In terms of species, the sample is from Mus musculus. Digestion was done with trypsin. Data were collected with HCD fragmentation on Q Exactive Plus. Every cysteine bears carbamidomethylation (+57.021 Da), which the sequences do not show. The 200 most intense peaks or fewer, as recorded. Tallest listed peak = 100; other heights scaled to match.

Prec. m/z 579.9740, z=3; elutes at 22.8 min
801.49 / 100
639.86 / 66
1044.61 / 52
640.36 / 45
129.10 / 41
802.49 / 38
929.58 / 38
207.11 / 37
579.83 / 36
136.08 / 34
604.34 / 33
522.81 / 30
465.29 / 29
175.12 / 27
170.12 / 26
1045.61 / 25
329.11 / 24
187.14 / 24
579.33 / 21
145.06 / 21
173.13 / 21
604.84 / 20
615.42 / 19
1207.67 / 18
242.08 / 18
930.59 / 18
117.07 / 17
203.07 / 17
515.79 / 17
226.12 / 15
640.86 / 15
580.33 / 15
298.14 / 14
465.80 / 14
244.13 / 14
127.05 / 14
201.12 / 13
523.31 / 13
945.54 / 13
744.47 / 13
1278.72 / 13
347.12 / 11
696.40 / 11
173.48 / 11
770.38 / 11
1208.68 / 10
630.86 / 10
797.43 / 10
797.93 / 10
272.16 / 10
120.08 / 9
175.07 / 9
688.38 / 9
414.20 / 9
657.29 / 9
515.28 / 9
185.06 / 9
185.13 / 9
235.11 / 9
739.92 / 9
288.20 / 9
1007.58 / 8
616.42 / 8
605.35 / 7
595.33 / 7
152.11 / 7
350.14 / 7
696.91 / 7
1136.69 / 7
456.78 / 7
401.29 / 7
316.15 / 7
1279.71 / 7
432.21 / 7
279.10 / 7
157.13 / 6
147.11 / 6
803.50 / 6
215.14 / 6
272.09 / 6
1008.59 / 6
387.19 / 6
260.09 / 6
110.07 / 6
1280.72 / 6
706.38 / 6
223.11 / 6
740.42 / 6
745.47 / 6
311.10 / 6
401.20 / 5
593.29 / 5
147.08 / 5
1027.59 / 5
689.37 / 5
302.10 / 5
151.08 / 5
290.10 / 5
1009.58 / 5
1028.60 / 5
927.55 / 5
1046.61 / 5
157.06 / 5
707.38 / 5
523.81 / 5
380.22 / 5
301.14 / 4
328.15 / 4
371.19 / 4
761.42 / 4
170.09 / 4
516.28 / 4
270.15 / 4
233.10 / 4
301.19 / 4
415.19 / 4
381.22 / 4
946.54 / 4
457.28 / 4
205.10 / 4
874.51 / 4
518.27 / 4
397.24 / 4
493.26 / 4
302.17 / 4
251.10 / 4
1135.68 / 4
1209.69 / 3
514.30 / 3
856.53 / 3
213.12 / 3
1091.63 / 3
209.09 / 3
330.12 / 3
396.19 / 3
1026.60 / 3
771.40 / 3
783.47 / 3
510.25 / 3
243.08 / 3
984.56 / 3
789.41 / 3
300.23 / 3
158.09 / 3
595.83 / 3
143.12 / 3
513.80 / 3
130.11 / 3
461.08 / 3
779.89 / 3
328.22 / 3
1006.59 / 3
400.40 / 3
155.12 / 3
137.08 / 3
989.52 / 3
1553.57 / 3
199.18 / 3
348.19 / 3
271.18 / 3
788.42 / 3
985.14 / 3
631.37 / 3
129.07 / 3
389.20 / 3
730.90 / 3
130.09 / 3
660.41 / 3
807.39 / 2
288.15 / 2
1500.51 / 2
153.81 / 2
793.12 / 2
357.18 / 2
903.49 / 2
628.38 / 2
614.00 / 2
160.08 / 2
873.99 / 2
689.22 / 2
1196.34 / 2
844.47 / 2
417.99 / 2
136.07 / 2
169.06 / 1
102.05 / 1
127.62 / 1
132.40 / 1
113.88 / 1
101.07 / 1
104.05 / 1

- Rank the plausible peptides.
  GSDSIAYDKGEK(+86.04)LLR
Estimated confidence: 0.90

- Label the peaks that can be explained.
  102.05 → imm E
117.07 → a2
127.05 → b2-H2O
136.08 → imm Y
137.08 → imm Y 13C
145.06 → b2
157.13 → int. IA-CO
158.09 → y1-NH3
173.13 → int. SI-CO
175.07 → int. SD-CO
175.12 → y1
185.06 → int. SD-H2O
185.13 → int. IA
201.12 → int. SI
203.07 → int. SD
207.11 → int. AY-CO
235.11 → int. AY
242.08 → b3-H2O
243.08 → b3-H2O 13C
244.13 → int. DK
251.10 → int. YD-CO
260.09 → b3
271.18 → y2-NH3
272.09 → int. SDS-H2O
272.16 → int. SIA
279.10 → int. YD
288.20 → y2
290.10 → int. SDS
298.14 → int. DSI-H2O
300.23 → int. K(+86.04)L-CO
316.15 → int. DSI
328.22 → int. K(+86.04)L
329.11 → b4-H2O
330.12 → b4-H2O 13C
347.12 → b4
348.19 → int. IAY
350.14 → int. AYD
387.19 → int. DSIA
401.20 → int. GEK(+86.04)
401.29 → y3
456.78 → y7-NH3²⁺
457.28 → y7-NH3²⁺ 13C
465.29 → y7²⁺
465.80 → y7²⁺ 13C
513.80 → y8-H2O²⁺
514.30 → y8-NH3²⁺
522.81 → y8²⁺
523.31 → y8²⁺ 13C
523.81 → y8²⁺ 13C2
595.33 → y9-H2O²⁺
595.83 → y9-NH3²⁺
604.34 → y9²⁺
604.84 → y9²⁺ 13C
605.35 → y9²⁺ 13C2
615.42 → y4
616.42 → y4 13C
630.86 → y10-H2O²⁺
639.86 → y10²⁺
640.36 → y10²⁺ 13C
640.86 → y10²⁺ 13C2
696.40 → y11²⁺
696.91 → y11²⁺ 13C
730.90 → y12-H2O²⁺
739.92 → y12²⁺
740.42 → y12²⁺ 13C
744.47 → y5
745.47 → y5 13C
783.47 → y6-H2O
788.42 → y13-H2O²⁺
797.43 → y13²⁺
797.93 → y13²⁺ 13C
801.49 → y6
802.49 → y6 13C
803.50 → y6 13C2
929.58 → y7
930.59 → y7 13C
1026.60 → y8-H2O
1027.59 → y8-NH3
1044.61 → y8
1045.61 → y8 13C
1046.61 → y8 13C2
1207.67 → y9
1278.72 → y10
1279.71 → y10 13C
1280.72 → y10 13C2